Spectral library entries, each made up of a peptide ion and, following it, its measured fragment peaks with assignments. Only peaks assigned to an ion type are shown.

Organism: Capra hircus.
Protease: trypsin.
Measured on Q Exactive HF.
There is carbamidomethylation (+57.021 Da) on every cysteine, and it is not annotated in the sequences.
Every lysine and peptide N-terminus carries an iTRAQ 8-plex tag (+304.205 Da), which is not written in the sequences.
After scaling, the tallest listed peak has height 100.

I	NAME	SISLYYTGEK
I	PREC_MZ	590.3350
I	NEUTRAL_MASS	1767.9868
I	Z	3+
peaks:
(102.055 | 2) E immonium
(131.081 | 1) int TG-CO
(136.075 | 100) Y immonium
(141.066 | 2) int TG-H2O
(159.076 | 4) int TG
(237.123 | 3) int YT-CO
(265.118 | 2) int YT
(305.208 | 4) tag ion
(392.240 | 12) b1
(451.314 | 14) y1
(477.329 | 3) a2
(487.314 | 3) b2-H2O
(505.325 | 9) b2
(562.346 | 3) y2-H2O
(564.363 | 2) a3
(574.346 | 23) b3-H2O
(580.357 | 4) y2
(592.356 | 26) b3
(637.378 | 14) y3
(677.446 | 6) a4
(687.430 | 14) b4-H2O
(705.440 | 21) b4
(738.425 | 8) y4
(868.503 | 10) b5
(901.488 | 2) y5
Reliability: 99%

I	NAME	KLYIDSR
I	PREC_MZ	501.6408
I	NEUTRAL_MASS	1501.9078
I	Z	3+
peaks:
(112.087 | 5) R-NH3 immonium
(136.076 | 9) Y immonium
(158.093 | 8) y1-NH3
(175.119 | 15) y1
(244.141 | 4) y2-H2O
(245.125 | 8) y2-NH3
(249.159 | 4) int LY-CO
(262.151 | 100) y2
(277.154 | 3) int LY
(305.209 | 7) tag ion
(360.152 | 3) y3-NH3
(369.256 | 23) b1(2+)
(377.177 | 3) y3
(425.799 | 11) b2(2+)
(490.258 | 3) y4
(507.331 | 9) b3(2+)
(621.386 | 6) b5(2+)
(653.327 | 7) y5
(766.411 | 9) y6
Reliability: 99%

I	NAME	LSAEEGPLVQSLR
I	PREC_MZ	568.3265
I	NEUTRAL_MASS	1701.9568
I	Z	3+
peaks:
(101.071 | 57) Q immonium
(102.055 | 100) E immonium
(175.120 | 51) y1
(288.204 | 24) y2
(418.296 | 68) b1
(486.274 | 24) y4-NH3
(487.317 | 37) b2-H2O
(503.294 | 69) y4
(505.326 | 36) b2
(548.365 | 26) a3
(576.361 | 39) b3
(602.363 | 68) y5
(705.405 | 35) b4
(715.449 | 39) y6
(812.497 | 46) y7
(869.525 | 42) y8
(891.471 | 31) b6
Reliability: 99%

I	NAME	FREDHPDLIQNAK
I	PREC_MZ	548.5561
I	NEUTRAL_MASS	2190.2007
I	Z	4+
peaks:
(101.071 | 13) Q immonium
(110.071 | 15) H immonium
(112.087 | 7) R-NH3 immonium
(350.147 | 6) int DHP
(401.200 | 86) b7(3+)
(426.727 | 54) b4(2+)
(451.314 | 27) y1
(495.255 | 45) b5(2+)
(522.352 | 9) y2
(592.292 | 7) b7-H2O(2+)
(592.786 | 9) b7-NH3(2+)
(601.297 | 100) b7(2+)
(657.841 | 13) b8(2+)
(747.430 | 6) y4-NH3
(852.451 | 23) b4
(989.511 | 12) b5
Reliability: 99%

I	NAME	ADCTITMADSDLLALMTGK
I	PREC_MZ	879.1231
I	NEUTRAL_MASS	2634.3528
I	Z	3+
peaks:
(104.053 | 52) M immonium
(157.134 | 7) int LA-CO
(185.129 | 10) int LA
(187.071 | 21) int AD
(304.133 | 9) int TMA
(305.209 | 17) tag ion
(318.109 | 13) int MAD
(376.245 | 29) b1
(419.158 | 19) int TMAD
(451.313 | 28) y1
(491.273 | 41) b2
(508.336 | 71) y2
(609.384 | 69) y3
(651.302 | 17) b3
(734.332 | 26) b4-H2O
(740.424 | 63) y4
(752.351 | 58) b4
(837.442 | 14) a5
(847.424 | 13) b5-H2O
(853.501 | 24) y5
(865.433 | 100) b5
(924.542 | 28) y6
(948.473 | 65) b6-H2O
(966.481 | 68) b6
(1079.514 | 17) b7-H2O
(1097.526 | 42) b7
(1168.567 | 21) b8
(1283.576 | 11) b9
(1485.646 | 45) b11
Reliability: 99%

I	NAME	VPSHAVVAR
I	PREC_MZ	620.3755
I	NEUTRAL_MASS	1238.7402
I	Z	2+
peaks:
(110.071 | 17) H immonium
(175.119 | 22) y1
(345.229 | 6) y3
(363.216 | 6) b4(2+)
(376.282 | 10) a1
(393.188 | 18) int PSHA
(398.734 | 7) b5(2+)
(404.279 | 31) b1
(492.257 | 15) int PSHAV
(515.330 | 6) y5
(591.323 | 15) int PSHAVV
(739.417 | 6) y7
(836.473 | 100) y8
Reliability: 95%